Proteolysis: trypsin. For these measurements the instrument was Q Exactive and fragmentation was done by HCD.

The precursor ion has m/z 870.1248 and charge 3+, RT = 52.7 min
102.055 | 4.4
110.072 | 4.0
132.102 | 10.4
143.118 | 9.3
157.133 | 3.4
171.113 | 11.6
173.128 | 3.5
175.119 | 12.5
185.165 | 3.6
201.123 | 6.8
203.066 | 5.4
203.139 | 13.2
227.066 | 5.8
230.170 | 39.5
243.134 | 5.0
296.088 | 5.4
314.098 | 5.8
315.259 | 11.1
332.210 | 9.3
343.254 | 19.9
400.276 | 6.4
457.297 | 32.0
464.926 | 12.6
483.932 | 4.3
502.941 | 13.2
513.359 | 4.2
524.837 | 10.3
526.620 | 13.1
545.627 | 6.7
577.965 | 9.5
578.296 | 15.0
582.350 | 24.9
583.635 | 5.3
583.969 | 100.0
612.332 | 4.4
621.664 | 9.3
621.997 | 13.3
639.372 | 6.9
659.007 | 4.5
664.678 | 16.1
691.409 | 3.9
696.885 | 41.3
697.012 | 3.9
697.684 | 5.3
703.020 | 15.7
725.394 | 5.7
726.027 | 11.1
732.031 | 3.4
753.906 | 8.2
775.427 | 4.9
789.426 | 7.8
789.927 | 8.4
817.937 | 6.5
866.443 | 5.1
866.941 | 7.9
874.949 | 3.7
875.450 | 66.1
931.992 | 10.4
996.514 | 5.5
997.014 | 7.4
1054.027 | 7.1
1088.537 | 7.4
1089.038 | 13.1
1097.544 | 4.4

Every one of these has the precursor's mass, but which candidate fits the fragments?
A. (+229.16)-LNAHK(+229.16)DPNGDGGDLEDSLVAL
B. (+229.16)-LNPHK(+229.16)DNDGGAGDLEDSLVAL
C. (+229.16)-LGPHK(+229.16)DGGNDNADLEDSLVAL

Result: B, (+229.16)-LNPHK(+229.16)DNDGGAGDLEDSLVAL. b and y ions matched to peaks: 12 for A, 18 for B and 12 for C.

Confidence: almost certain
What each peak is: 132.102 [y1] | 203.139 [y2] | 343.254 [b1] | 457.297 [b2] | 691.409 [b4] | 524.837 [b5^2] | 582.350 [b6^2] | 639.372 [b7^2] | 696.885 [b8^2] | 725.394 [b9^2] | 753.906 [b10^2] | 789.426 [b11^2] | 817.937 [b12^2] | 875.450 [b13^2] | 931.992 [b14^2] | 996.514 [b15^2] | 1054.027 [b16^2] | 1097.544 [b17^2] | 866.443 [b13-18^2] | 866.941 [b13-17^2] | 1088.537 [b17-18^2] | 1089.038 [b17-17^2] | 315.259 [a1] | 143.118 [int(VA-28)] | 171.113 [int(VA)] | 173.128 [int(SL-28)] | 201.123 [int(SL)] | 203.066 [int(DS)] | 243.134 [int(LE)] | 102.055 [imm E] | 110.072 [imm H] | 230.170 [tag ion] | 789.927 [b11^2 M+1] | 997.014 [b15^2 M+1]